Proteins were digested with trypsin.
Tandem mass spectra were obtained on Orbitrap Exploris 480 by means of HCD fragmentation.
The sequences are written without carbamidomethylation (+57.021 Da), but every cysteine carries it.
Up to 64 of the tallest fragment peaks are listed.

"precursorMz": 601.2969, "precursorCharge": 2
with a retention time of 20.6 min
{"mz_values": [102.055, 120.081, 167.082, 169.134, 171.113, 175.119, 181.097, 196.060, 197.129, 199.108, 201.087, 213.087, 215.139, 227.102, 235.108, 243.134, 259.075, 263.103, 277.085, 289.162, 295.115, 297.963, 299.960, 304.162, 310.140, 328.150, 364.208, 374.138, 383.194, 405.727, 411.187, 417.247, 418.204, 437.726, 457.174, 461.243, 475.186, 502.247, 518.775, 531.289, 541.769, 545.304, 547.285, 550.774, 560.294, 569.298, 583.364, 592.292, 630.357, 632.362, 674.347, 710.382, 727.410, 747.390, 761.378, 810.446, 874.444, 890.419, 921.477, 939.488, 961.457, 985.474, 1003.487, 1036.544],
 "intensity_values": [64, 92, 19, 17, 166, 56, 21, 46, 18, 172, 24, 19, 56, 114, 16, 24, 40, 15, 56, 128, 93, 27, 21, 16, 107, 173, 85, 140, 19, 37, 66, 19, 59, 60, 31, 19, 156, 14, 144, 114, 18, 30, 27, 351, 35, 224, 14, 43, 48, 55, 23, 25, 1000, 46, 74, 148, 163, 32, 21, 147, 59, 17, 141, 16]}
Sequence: TPEM[+15.9949]PVLENR
Certainty: 0.99
Modified residues: oxidation on M4; Theoretical neutral mass: 1200.5809 Da; Error: -1.4 ppm
Peak annotations: 102.055 (imm. E), 169.134 (int(PV-CO)), 171.113 (a2), 175.119 (y1), 181.097 (b2-H2O), 197.129 (int(PV)), 199.108 (b2), 227.102 (int(PE)), 259.075 (int(EM[+15.9949]-H2O)), 277.085 (int(EM[+15.9949])), 289.162 (y2), 310.140 (b3-H2O), 328.150 (b3), 364.208 (y6++), 374.138 (int(PEM[+15.9949])), 405.727 (y7-CH4SO++), 411.187 (b4-CH4SO), 418.204 (y3), 437.726 (y7++), 457.174 (b4-H2O), 475.186 (b4), 502.247 (y8++), 518.775 (y9-CH4SO++), 531.289 (y4), 541.769 (y9-H2O++), 550.774 (y9++), 569.298 (precursor-CH4SO++), 592.292 (precursor-H2O++), 630.357 (y5), 710.382 (y6-NH3), 727.410 (y6), 810.446 (y7-CH4SO), 874.444 (y7), 939.488 (y8-CH4SO), 985.474 (y8-H2O), 1003.487 (y8), 1036.544 (y9-CH4SO)
Probable second peptide in the scan: ELAESEGAIER, 2+, precursor 602.30. Ions: 243.134 (b2), 304.162 (y2), 417.247 (y3), 545.304 (y5), 674.347 (y6), 761.378 (y7), 890.419 (y8), 961.457 (y9)